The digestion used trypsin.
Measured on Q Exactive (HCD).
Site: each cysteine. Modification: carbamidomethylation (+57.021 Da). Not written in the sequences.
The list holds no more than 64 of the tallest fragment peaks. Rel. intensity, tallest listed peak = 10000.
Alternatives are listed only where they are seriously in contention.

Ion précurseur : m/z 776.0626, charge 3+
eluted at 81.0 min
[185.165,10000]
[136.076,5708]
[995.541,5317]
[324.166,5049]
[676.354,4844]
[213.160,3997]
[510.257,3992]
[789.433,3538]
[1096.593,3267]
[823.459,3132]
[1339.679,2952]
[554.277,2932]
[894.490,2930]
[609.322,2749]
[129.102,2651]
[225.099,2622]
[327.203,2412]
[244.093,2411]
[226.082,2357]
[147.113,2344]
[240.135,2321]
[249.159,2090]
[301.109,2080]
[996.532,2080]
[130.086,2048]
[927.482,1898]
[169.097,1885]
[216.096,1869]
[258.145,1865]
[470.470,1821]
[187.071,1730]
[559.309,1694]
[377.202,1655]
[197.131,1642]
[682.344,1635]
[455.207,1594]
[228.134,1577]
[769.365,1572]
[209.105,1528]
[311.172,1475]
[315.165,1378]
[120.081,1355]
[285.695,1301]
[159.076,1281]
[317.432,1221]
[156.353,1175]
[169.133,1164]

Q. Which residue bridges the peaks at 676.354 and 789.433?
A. Difference 113.079, in line with leucine or isoleucine (L/I) (residue mass 113.084).

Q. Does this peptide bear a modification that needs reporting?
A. No modifications to list.

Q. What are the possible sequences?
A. SHVMVQSVQGENIQLGELTEK (confidence 99%)

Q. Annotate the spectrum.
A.
147.113  y1
377.202  y3
676.354  y6
789.433  y7
225.099  b2
324.166  b3
455.207  b4
554.277  b5
769.365  b7
129.102  y1-H2O
130.086  y1-NH3
258.145  y2-H2O
927.482  y17-H2O++
315.165  int(VQS)

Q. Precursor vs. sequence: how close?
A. The computed m/z is 776.0618; the error is therefore +1.1 ppm.

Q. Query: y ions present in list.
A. y1, y3, y6 and y7.

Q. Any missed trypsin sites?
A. No.